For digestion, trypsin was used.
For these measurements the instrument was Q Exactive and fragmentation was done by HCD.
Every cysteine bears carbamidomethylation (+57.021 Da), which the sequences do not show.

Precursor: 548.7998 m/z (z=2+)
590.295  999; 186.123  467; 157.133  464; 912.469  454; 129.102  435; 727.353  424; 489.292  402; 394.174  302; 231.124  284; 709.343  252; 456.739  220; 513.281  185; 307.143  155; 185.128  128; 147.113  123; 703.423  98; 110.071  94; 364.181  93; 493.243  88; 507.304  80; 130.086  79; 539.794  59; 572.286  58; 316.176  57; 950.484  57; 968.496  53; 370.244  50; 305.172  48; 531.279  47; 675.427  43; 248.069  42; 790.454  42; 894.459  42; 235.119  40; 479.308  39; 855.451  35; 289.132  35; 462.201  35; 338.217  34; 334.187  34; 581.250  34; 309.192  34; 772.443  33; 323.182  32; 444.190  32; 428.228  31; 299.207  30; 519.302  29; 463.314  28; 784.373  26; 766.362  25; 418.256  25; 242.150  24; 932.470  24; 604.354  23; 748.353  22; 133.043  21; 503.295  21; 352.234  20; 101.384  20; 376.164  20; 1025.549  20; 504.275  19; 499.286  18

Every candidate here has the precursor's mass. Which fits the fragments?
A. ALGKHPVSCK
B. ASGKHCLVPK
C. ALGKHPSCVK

A
The b and y ions that match come to 21 for A, 4 for B and 17 for C.

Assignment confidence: confident
Ion assignments: imm(H) 110.071; y1-H2O 129.102; y1-NH3 130.086; imm(C(cam)) 133.043; y1 147.113; a2 157.133; b2 185.128; int(GK) 186.123; int(HP) 235.119; b3 242.150; int(SC) 248.069; y2-H2O 289.132; int(LGK) 299.207; y2 307.143; int(GKH) 323.182; int(HPV) 334.187; b4-H2O 352.234; y6²⁺ 364.181; b4 370.244; y3-H2O 376.164; y3 394.174; y7²⁺ 428.228; int(PVSC) 444.190; y8²⁺ 456.739; a5 479.308; b5-H2O 489.292; y4 493.243; y9-H2O²⁺ 504.275; b5 507.304; y9²⁺ 513.281; p-H2O²⁺ 539.794; y5-H2O 572.286; y5 590.295; b6 604.354; a7 675.427; b7 703.423; y6-H2O 709.343; y6 727.353; b8-H2O 772.443; b8 790.454; y7 855.451; y8-H2O 894.459; y8 912.469; b9-H2O 932.470; b9 950.484; y9 1025.549